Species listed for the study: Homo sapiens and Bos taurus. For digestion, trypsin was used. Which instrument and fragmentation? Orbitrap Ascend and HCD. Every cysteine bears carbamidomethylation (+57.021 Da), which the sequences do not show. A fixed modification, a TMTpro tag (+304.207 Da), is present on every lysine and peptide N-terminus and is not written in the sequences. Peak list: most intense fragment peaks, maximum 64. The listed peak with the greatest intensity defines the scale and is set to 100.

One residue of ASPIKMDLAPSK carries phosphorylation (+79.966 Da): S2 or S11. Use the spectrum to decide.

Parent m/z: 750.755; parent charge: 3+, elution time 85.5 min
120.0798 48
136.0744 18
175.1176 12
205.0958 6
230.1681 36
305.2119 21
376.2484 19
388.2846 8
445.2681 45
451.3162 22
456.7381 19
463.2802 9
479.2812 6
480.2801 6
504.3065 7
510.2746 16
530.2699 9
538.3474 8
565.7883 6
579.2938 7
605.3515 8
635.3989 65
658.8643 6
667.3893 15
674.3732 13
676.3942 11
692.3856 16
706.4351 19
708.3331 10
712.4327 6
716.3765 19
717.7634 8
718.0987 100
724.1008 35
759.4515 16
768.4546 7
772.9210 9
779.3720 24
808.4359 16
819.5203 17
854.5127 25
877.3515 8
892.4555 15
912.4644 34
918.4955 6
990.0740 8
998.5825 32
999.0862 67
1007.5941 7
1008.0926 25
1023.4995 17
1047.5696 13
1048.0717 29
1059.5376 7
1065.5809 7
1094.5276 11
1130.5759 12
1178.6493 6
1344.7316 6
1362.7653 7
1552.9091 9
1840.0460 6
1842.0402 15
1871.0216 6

S2 fits y(3) at 635.3989, y(4) at 706.4351 and y(10)^2 at 854.5127; the alternative, S11, fails to. The answer is S2, corresponding to AS(ph)PIKMDLAPSK.

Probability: 99%
Identified fragments: 305.2119: intact tag, 376.2484: b(1), 445.2681: b(2)-H3PO4, 451.3162: y(1), 538.3474: y(2), 635.3989: y(3), 658.8643: b(6)^2, 667.3893: b(7)-H3PO4^2, 706.4351: y(4), 716.3765: b(7)^2, 718.0987: prec-H3PO4^3, 759.4515: b(9)-H3PO4^2, 772.9210: b(8)^2, 808.4359: b(9)^2, 819.5203: y(5), 854.5127: y(10)^2, 1047.5696: y(7)-H2O, 1065.5809: y(7)